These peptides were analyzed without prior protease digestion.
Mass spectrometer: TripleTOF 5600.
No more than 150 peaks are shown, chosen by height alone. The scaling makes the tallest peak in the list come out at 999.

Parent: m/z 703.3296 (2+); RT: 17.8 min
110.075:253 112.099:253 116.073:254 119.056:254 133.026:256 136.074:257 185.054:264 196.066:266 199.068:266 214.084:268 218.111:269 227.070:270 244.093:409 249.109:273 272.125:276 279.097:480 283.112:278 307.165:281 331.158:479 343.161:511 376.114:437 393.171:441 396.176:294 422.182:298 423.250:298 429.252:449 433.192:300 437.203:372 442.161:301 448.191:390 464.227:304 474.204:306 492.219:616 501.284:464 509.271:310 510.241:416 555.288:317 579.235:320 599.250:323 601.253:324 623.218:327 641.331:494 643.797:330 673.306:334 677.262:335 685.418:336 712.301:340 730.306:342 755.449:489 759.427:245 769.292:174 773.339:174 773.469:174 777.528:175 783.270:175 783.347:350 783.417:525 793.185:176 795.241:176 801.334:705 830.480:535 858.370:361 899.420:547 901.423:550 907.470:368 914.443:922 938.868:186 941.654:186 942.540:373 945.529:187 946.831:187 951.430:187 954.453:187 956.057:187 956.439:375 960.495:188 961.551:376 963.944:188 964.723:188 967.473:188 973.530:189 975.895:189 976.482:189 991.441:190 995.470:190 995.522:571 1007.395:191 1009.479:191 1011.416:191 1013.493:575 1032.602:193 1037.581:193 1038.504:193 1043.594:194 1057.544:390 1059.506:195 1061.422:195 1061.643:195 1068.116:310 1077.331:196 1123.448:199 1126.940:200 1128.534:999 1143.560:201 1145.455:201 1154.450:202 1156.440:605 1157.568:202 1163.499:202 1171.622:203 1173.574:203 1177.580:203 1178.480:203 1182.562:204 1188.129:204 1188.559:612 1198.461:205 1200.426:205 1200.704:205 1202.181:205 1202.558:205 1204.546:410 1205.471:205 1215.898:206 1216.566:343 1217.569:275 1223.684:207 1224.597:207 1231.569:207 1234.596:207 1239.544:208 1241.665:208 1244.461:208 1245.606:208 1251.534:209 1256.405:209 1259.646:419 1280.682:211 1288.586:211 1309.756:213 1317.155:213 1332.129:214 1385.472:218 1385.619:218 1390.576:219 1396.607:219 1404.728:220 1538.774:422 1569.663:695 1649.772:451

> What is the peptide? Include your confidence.
EAATHYGAIVDQM (95%)

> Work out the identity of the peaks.
136.074 is immonium Y, 272.125 is b3, 376.114 is y3-17, 474.204 is y4-18, 492.219 is y4, 510.241 is b5, 673.306 is b6, 712.301 is b7-18, 730.306 is b7, 783.347 is b8-18, 914.443 is b9, 1013.493 is b10, 1128.534 is b11, 1188.559 is y11-17, 1239.544 is b12-17

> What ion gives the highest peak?
The ion b11 gives the peak at m/z 1128.534; it corresponds to the first 11 residues (EAATHYGAIVD), charge 1+.

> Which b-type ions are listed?
b3, b5, b6, b7, b9, b10 and b11.

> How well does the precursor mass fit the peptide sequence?
Calc. m/z 703.3245, error +7.3 ppm.